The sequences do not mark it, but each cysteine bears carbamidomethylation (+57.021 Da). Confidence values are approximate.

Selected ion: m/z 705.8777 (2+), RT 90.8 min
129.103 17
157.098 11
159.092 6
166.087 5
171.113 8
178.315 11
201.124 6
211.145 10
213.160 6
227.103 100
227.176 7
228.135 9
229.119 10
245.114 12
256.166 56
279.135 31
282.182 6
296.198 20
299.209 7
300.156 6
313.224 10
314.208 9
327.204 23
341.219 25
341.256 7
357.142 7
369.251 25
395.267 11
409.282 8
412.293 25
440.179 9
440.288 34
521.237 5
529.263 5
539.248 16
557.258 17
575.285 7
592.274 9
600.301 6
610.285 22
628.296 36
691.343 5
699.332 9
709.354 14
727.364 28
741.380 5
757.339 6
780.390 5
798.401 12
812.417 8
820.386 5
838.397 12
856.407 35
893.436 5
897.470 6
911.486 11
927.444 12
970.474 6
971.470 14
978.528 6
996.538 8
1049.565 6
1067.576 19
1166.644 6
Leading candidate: GVVLAPDGSTVAVEP, 0.99
PTMs: none; Calculated monoisotopic mass: 1409.7402 Da; Bonds covered: 8 of 14; From protein: N-acetylmuramoyl-L-alanine amidase (PGLYRP2, Q96PD5); Protein positions: 109-123; Taxon: Homo sapiens; Precursor neutral mass: 1409.741 Da; Peptide ends: one end was not made by the enzyme
Explained peaks:
a2: 129.103
b2: 157.098
y2-H2O: 227.103
y2: 245.114
b3: 256.166
int(LAP): 282.182
int(AVE): 300.156
a4: 341.256
int(PDGS): 357.142
b4: 369.251
a5: 412.293
b5: 440.288
int(PDGSTV): 557.258
y8-H2O: 741.380
y9-H2O: 856.407
b10: 897.470
y10: 971.470
b11-H2O: 978.528
b11: 996.538
b12-H2O: 1049.565
b12: 1067.576
b13: 1166.644

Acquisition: Sample source (organism): Homo sapiens. Sample conditions: method: Orbitrap Fusion Lumos, chymotrypsin digest, EThcD. Protease: chymotrypsin. The peptide ions were fragmented by HCD.